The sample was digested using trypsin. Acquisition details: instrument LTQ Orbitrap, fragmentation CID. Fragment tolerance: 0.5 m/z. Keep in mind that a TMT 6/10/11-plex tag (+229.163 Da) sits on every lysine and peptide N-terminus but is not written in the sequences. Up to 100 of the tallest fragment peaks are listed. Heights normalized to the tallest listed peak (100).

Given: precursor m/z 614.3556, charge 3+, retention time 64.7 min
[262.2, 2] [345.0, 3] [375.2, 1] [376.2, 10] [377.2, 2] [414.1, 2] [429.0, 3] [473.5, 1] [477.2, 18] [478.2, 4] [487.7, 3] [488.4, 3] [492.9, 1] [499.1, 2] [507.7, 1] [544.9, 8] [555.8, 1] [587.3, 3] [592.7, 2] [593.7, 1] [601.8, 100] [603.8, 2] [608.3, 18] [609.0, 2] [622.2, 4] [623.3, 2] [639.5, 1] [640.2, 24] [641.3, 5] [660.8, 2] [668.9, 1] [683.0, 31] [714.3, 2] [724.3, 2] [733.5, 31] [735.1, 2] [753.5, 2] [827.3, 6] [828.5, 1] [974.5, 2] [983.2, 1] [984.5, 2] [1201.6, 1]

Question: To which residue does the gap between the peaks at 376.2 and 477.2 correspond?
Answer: The gap is 101.0, which matches threonine (T), residue mass 101.0.

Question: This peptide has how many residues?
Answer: 11 residues in total.

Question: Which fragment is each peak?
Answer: {"y1": 376.2, "y2": 477.2, "y3": 640.2, "b5": 827.3, "b6 2+": 487.7, "b7 2+": 544.9, "b8 2+": 601.8, "b9 2+": 683.0, "b10 2+": 733.5, "y3-H2O": 622.2, "b10-H2O 2+": 724.3, "precursor-H2O 3+": 608.3, "y2 M+1": 478.2, "y3 M+1": 641.3}

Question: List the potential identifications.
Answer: {"VQEQIFNLYTK": "99%"}

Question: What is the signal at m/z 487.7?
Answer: m/z 487.7 represents b6 2+, namely the first 6 residues (VQEQIF), charge 2+.